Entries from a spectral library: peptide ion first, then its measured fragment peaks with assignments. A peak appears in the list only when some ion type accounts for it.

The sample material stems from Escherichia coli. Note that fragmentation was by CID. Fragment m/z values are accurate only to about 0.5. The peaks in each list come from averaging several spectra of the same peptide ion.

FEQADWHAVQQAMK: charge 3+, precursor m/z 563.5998
mz = 249.20 | ab = 0.131 | label = a2
mz = 277.20 | ab = 0.102 | label = b2
mz = 456.80 | ab = 0.041 | label = y8^2
mz = 477.40 | ab = 0.023 | label = y4
mz = 493.40 | ab = 0.020 | label = b8^2
mz = 591.20 | ab = 0.076 | label = b5
mz = 605.30 | ab = 0.052 | label = y5
mz = 607.40 | ab = 0.106 | label = y10^2
mz = 643.00 | ab = 0.485 | label = y11^2
mz = 704.40 | ab = 0.054 | label = y6
mz = 707.00 | ab = 1.000 | label = y12^2
mz = 771.60 | ab = 0.225 | label = y13^2
mz = 775.40 | ab = 0.137 | label = y7
mz = 776.50 | ab = 0.068 | label = y7 13C
Confidence: 99%

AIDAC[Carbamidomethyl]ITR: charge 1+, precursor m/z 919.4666
mz = 620.40 | ab = 1.000 | label = y5
mz = 621.40 | ab = 0.244 | label = y5 13C
mz = 735.40 | ab = 0.026 | label = y6
mz = 902.50 | ab = 0.098 | label = parent-17
Confidence: 99%

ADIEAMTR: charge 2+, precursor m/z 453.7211
mz = 175.20 | ab = 0.056 | label = y1
mz = 187.10 | ab = 0.060 | label = b2
mz = 276.10 | ab = 0.175 | label = y2
mz = 360.60 | ab = 0.528 | label = y6^2
mz = 390.10 | ab = 0.049 | label = y3-17
mz = 407.20 | ab = 0.410 | label = y3
mz = 411.10 | ab = 0.177 | label = b4-18
mz = 412.20 | ab = 0.048 | label = b4-18 13C
mz = 429.10 | ab = 0.285 | label = b4
mz = 444.50 | ab = 0.540 | label = parent-18^2
mz = 478.30 | ab = 0.951 | label = y4
mz = 479.30 | ab = 0.087 | label = y4 13C
mz = 482.20 | ab = 0.059 | label = b5-18
mz = 500.30 | ab = 0.141 | label = b5
mz = 607.30 | ab = 1.000 | label = y5
mz = 608.30 | ab = 0.105 | label = y5 13C
mz = 631.30 | ab = 0.132 | label = b6
mz = 720.20 | ab = 0.434 | label = y6
mz = 721.30 | ab = 0.065 | label = y6 13C
mz = 732.30 | ab = 0.064 | label = b7
Confidence: 99%

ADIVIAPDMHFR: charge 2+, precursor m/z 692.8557
mz = 300.20 | ab = 0.070 | label = b3
mz = 371.20 | ab = 0.078 | label = a4
mz = 484.30 | ab = 0.073 | label = a5
mz = 493.80 | ab = 0.065 | label = y8^2
mz = 512.40 | ab = 0.161 | label = b5
mz = 543.40 | ab = 0.051 | label = y9^2
mz = 555.40 | ab = 0.048 | label = a6
mz = 590.20 | ab = 0.063 | label = y4
mz = 599.80 | ab = 0.301 | label = y10^2
mz = 785.30 | ab = 0.064 | label = y6-17
mz = 802.40 | ab = 1.000 | label = y6
mz = 803.30 | ab = 0.383 | label = y6 13C
mz = 873.40 | ab = 0.878 | label = y7
mz = 874.40 | ab = 0.352 | label = y7 13C
mz = 986.50 | ab = 0.385 | label = y8
mz = 987.60 | ab = 0.193 | label = y8 13C
Confidence: 99%